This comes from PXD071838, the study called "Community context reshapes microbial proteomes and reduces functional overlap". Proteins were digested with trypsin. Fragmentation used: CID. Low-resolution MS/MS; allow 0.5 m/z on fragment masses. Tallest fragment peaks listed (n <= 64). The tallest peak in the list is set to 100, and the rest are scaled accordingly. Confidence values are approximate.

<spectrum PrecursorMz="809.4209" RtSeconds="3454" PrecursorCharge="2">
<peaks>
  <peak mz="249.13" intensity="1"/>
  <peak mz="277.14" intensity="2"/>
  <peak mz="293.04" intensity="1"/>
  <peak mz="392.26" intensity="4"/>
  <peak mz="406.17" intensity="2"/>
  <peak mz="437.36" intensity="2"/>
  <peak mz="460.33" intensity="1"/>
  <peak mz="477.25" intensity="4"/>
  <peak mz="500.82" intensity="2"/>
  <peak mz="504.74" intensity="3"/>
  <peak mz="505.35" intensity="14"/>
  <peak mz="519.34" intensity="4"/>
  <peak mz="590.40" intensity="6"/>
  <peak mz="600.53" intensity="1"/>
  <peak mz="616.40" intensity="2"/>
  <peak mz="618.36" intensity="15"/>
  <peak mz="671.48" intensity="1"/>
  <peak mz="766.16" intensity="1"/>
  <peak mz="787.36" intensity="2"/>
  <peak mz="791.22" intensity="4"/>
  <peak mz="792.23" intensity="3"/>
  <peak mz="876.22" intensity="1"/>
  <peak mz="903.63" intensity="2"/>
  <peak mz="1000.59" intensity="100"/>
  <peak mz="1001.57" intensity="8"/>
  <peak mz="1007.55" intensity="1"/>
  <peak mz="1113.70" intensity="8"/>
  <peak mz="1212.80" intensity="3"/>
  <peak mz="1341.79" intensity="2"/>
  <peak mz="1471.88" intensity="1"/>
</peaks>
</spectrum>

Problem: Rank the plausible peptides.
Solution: IYEVIPGDDQIEVK
Estimated confidence: 0.99

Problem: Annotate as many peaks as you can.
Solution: {"y5": 616.40, "y8": 903.63, "y9": 1000.59, "y9^2": 500.82, "y11": 1212.80, "y12": 1341.79, "b3": 406.17, "b4": 505.35, "b5": 618.36, "b13": 1471.88, "a4": 477.25, "a5": 590.40, "y9 iso1": 1001.57}

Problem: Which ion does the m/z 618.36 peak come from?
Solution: m/z: 618.36 | Ion: b5 | Description: the first 5 residues (IYEVI), charge 1+

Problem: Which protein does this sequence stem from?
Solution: Uncharacterized protein (SAMN02745229_03863, A0A1M6F7G9, Butyrivibrio fibrisolvens), residues 144 to 157.